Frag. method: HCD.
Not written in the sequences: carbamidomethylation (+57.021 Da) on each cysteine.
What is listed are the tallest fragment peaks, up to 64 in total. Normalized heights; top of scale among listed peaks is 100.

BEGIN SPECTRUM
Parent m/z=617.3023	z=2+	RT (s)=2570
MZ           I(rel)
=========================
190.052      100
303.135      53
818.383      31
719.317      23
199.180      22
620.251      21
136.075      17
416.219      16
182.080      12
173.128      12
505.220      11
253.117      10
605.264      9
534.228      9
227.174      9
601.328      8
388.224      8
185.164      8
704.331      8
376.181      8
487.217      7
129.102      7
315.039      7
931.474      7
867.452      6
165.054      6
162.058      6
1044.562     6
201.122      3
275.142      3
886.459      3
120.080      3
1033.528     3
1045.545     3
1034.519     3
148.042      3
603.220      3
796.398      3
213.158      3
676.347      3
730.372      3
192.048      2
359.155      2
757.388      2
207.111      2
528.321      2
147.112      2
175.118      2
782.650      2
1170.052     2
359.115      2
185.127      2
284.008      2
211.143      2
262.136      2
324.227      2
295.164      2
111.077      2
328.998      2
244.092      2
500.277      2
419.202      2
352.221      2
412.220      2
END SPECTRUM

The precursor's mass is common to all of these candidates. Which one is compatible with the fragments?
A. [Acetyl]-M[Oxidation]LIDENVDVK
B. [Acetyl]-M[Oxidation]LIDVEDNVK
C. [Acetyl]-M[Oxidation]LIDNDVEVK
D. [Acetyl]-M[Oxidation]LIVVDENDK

Option D, [Acetyl]-M[Oxidation]LIVVDENDK.

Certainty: confident, 99%
Assignments: y1-H2O 129.102 | y1 147.112 | a1 162.058 | int IV-CO 185.164 | b1 190.052 | int LI-CO 199.180 | int IV 213.158 | int LI 227.174 | int EN 244.092 | y2 262.136 | a2 275.142 | b2 303.135 | b3-CH4SO 352.221 | int DEN 359.115 | y3-NH3 359.155 | y3 376.181 | a3 388.224 | b3 416.219 | y4-H2O 487.217 | y4 505.220 | y5-NH3 603.220 | y5 620.251 | y6 719.317 | y7 818.383 | y8 931.474 | y9 1044.562